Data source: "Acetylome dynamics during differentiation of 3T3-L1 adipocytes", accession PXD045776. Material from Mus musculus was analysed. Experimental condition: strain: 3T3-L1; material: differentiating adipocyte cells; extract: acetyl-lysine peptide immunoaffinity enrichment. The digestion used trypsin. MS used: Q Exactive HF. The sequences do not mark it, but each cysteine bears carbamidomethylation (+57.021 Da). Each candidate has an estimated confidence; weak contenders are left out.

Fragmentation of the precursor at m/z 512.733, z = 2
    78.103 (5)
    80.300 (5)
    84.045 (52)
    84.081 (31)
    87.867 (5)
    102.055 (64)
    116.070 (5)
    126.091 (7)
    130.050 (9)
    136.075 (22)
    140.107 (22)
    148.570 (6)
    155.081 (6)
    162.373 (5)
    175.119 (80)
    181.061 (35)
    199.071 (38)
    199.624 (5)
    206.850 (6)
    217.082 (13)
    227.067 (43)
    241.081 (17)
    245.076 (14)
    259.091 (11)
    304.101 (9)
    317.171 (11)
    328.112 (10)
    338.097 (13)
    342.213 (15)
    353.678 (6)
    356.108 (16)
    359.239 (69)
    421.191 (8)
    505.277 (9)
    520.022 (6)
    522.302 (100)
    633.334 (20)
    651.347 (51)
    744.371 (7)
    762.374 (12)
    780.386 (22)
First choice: EDEEYK(prop)R
ID confidence: fairly confident
Mods: propionylation on K6
Intensity explained: 72%
Species: Mus musculus
Neutral mass: 1023.451 Da
Fragment matches: 175.12 y1, 359.24 y2, 522.30 y3, 651.35 y4, 780.39 y5, 245.08 b2, 342.21 y2-17, 505.28 y3-17, 633.33 y4-18, 317.17 y4-18^2, 762.37 y5-18, 227.07 b2-18, 356.11 b3-18, 102.06 a1, 217.08 a2, 241.08 internal-EE-18, 259.09 internal-EE, 84.05 immonium E-18, 136.08 immonium Y